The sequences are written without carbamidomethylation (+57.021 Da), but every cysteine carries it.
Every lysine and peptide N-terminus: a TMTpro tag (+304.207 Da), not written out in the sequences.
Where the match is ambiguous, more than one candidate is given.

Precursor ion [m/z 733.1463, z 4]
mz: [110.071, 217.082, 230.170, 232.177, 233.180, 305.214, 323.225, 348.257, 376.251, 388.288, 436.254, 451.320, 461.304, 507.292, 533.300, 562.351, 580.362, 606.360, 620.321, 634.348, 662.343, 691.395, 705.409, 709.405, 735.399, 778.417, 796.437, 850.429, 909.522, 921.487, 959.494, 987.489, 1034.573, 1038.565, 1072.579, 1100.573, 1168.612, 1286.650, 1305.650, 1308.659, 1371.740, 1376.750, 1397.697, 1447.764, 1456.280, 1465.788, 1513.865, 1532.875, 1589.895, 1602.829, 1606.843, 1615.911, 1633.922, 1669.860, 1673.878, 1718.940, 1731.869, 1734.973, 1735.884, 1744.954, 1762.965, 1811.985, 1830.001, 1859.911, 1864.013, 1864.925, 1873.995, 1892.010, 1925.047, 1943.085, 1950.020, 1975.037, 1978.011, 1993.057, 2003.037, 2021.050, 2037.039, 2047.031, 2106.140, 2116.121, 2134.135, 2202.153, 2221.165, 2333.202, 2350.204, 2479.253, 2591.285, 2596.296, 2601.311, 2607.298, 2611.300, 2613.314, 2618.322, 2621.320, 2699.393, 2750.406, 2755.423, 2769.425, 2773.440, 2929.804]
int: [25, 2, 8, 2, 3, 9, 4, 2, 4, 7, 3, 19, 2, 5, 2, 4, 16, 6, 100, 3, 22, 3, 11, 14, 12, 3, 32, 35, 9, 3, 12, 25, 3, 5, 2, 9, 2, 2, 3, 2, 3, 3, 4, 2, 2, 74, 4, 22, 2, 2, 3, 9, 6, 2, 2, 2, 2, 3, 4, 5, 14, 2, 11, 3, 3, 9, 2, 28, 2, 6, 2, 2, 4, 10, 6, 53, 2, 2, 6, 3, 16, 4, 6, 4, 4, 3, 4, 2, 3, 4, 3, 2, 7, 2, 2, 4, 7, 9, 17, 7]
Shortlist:
* MAVEDHLKTEEELSEEK 99%
Chemical formula: C108[13C]21H212N24[15N]6O43S | Error: -0.4 ppm | Bond coverage: 16 of 16 | Precursor neutral mass: 2928.556 Da
Ions assigned: 110.071 is immonium H; 217.082 is internal-SE; 305.214 is cleaved tag; 436.254 is b1; 451.320 is y1; 507.292 is b2; 562.351 is y2-H2O; 580.362 is y2; 606.360 is b3; 691.395 is y3-H2O; 709.405 is y3; 735.399 is b4; 796.437 is y4; 850.429 is b5; 909.522 is y5; 959.494 is a6; 987.489 is b6; 1038.565 is y6; 1072.579 is a7; 1100.573 is b7; 1397.697 is y9; 1532.875 is b8; 1615.911 is b9-H2O; 1633.922 is b9; 1734.973 is a10; 1744.954 is b10-H2O; 1762.965 is b10; 1811.985 is y10-H2O; 1830.001 is y10; 1864.013 is a11; 1873.995 is b11-H2O; 1892.010 is b11; 1943.085 is y11; 1993.057 is a12; 2003.037 is b12-H2O; 2021.050 is b12; 2106.140 is a13; 2116.121 is b13-H2O; 2134.135 is b13; 2221.165 is b14; 2333.202 is b15-NH3; 2350.204 is b15; 2479.253 is b16

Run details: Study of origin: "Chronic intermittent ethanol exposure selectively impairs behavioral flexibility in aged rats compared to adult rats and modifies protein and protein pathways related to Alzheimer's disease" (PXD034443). The origin of the sample is Rattus norvegicus. Sample details: material: hippocampus; time: young adult (8 weeks old at start); tmt mix: ethanol gavage and water gavage rats; fraction: 16. Enzymatic digestion was performed using trypsin. Mass spectrometer: Q Exactive HF.